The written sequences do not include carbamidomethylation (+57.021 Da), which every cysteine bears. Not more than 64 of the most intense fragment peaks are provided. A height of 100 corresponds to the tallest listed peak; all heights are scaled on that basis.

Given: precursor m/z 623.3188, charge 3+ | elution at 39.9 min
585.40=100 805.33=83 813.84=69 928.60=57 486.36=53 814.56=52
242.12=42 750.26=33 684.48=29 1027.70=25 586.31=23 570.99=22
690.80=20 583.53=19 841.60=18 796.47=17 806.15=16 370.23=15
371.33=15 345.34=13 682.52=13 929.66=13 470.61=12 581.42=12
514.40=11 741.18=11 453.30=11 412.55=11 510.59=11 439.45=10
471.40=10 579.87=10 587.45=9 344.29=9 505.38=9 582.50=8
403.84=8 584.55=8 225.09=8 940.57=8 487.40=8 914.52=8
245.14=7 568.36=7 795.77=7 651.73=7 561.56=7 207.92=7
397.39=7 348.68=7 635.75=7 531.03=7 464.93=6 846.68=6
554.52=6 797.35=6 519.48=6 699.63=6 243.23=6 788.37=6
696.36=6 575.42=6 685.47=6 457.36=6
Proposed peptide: VAIPNSAVDCSGLPDPVR with an M+1 precursor (less likely)
Explained peaks: y4+ = 486.36; b10+ = 1027.70; y5+ = 583.53; b14-H2O++ = 682.52; b10++ = 514.40; b10-H2O++ = 505.38; y5+ M+1 = 584.55; y4+ M+1 = 487.40; a6+ = 554.52; y6+ = 696.36

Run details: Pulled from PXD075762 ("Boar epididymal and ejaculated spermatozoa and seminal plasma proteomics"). The sample was obtained from Sus scrofa domesticus. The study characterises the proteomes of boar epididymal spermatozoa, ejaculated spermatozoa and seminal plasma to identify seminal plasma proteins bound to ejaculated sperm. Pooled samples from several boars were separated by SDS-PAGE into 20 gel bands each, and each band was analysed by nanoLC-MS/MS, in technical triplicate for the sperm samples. Sample conditions: strain: Pietrain; material: epididymal spermatozoa; health: mature fertile; fraction: gel band 18; extract: SDS extraction, SDS-PAGE in-gel tryptic digest. Digested with trypsin. Run on LTQ Orbitrap Velos, fragmented with CID. Fragment tolerance: 0.5 m/z.